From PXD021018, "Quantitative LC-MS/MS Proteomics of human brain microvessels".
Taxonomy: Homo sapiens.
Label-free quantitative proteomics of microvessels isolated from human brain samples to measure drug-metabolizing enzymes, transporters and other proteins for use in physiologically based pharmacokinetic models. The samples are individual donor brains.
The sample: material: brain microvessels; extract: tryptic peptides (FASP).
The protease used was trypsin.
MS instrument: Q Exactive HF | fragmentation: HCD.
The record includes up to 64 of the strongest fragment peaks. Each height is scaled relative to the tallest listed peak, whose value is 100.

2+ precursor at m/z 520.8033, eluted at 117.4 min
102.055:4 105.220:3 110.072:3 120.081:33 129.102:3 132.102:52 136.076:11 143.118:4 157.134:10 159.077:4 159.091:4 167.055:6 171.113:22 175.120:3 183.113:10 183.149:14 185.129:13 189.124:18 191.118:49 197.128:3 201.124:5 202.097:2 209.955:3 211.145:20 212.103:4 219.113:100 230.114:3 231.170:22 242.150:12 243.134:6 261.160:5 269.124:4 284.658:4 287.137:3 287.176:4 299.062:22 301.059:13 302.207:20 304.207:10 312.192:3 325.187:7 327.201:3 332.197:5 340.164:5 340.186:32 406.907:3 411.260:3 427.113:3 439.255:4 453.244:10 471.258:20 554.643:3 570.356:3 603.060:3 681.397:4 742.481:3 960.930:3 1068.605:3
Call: LAGTQPLEVL
Estimated confidence: 99%
Also possible: none
PTMs: none
Precursor error: +0.7 ppm
Intensity explained: 32%
Cleavages seen: 6 of 9
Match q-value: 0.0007
Protein match: Ubiquitin-like modifier-activating enzyme 1 (UBA1, P22314)
Residues: 679-688
Termini: one end was not made by the enzyme
Marked peaks: y1 (132.10); y2 (231.17); y5 (570.36); b2 (185.13); b3 (242.15); b5 (471.26); b7 (681.40); b4-18 (325.19); b5-18 (453.24); a2 (157.13); int(AGT-18) (212.10); int(AGT) (230.11); int(GTQ-18) (269.12); int(GTQ) (287.14); int(PLE) (340.19); int(PLEV) (439.26); imm. E (102.06)